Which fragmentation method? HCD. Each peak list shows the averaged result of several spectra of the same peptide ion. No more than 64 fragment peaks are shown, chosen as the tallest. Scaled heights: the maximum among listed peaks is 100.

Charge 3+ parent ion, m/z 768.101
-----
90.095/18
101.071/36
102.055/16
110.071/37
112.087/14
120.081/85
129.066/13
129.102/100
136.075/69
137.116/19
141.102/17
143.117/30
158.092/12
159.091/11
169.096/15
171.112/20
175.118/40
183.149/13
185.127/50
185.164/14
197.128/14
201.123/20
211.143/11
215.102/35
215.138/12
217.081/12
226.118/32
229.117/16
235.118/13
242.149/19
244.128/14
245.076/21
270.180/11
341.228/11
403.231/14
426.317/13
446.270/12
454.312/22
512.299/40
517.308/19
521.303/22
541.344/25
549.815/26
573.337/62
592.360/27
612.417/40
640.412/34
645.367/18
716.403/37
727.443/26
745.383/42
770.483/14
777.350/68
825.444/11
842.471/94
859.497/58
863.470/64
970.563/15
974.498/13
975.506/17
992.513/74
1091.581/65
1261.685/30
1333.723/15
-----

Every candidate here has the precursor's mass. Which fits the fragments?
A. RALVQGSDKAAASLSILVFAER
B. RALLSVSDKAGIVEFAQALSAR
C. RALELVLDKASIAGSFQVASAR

The peptide is RALLSVSDKAGIVEFAQALSAR (B).

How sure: 99%
Fragment ions:
101.071 Q immonium
102.055 E immonium
112.087 R-NH3 immonium
120.081 F immonium
129.066 int(AG)
143.117 int(GI-CO)
158.092 y1-NH3
171.112 int(GI)
175.118 y1
185.127 int(AL)
201.123 int(LS)
229.117 int(VE)
242.149 int(AGI)
244.128 int(DK)
270.180 int(GIV)
341.228 b3
426.317 a4
446.270 y4
454.312 b4
512.299 b10-H2O^2+
517.308 y5
521.303 b10^2+
541.344 b5
549.815 b11^2+
612.417 a6
640.412 b6
645.367 y6
716.403 y7
727.443 b7
825.444 b8-NH3
842.471 b8
863.470 y8
970.563 b9
974.498 y9-H2O
992.513 y9
1091.581 y10
1261.685 y12